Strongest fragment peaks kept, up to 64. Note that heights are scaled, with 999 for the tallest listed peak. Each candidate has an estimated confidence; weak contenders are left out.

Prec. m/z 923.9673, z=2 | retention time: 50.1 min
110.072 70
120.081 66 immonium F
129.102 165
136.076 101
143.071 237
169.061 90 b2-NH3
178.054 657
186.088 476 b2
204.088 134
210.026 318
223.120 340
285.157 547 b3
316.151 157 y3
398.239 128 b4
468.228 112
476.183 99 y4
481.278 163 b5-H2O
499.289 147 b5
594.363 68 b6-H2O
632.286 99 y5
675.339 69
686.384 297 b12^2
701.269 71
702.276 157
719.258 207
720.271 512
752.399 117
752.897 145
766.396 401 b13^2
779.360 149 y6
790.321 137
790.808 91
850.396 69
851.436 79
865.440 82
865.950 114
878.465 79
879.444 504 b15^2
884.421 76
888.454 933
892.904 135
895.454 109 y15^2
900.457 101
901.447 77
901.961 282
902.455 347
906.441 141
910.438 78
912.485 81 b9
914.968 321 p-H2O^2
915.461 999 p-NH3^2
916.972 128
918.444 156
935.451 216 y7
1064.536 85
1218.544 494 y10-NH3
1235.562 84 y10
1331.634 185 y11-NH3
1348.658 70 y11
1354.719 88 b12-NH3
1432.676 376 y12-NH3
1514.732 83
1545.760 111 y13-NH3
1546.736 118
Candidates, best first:
* GQVITIGNERFRC[Carbamidomethyl]PEA (prob. 99%)
Chemical formula: C78H127N25O25S | Calculated mass: 1845.9156 Da | Mass error: +2.4 ppm | Explained intensity: 49% | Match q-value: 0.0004

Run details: Sample source (organism): Homo sapiens. Experimental condition: genotype: wild type. The analysis was done without digesting the sample with a protease. These spectra were measured on Orbitrap Exploris 480.